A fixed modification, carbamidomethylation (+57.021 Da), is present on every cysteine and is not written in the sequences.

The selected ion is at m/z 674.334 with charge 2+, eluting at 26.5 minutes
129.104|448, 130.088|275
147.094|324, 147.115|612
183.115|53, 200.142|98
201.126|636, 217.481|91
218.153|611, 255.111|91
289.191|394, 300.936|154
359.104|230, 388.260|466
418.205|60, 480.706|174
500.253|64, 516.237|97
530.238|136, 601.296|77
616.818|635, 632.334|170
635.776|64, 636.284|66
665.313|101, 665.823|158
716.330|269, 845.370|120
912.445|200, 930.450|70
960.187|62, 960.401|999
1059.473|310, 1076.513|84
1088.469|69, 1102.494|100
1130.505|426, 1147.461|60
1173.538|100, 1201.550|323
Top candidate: DREVTDEDVAAK
Match confidence: secure, 99%
Calculated mass: 1346.6314 Da
Intensity explained: 81%
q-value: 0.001
Organism: Carnobacterium maltaromaticum
Cleavage: one end was not made by the enzyme
Assignments:
* 129.10 = y_1-H2O
* 130.09 = y_1-NH3
* 147.12 = y_1
* 200.14 = y_2-H2O
* 201.13 = y_2-NH3
* 218.15 = y_2
* 255.11 = b_2-NH3
* 289.19 = y_3
* 388.26 = y_4
* 480.71 = b_8++
* 500.25 = b_4
* 530.24 = b_9++
* 601.30 = b_5
* 616.82 = y_11++
* 632.33 = y_6
* 665.82 = prec-NH3++
* 716.33 = b_6
* 845.37 = b_7
* 930.45 = y_9-NH3
* 960.40 = b_8
* 1059.47 = b_9
* 1076.51 = y_10
* 1130.51 = b_10
* 1201.55 = b_11

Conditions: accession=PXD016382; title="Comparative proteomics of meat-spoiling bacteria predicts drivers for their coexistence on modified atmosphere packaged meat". Experimental condition: material: bacterial cells; medium: meat simulation medium; time: exponential growth phase. The proteins underwent trypsin digestion. Precursors were fragmented using HCD; instrument: Q Exactive HF-X.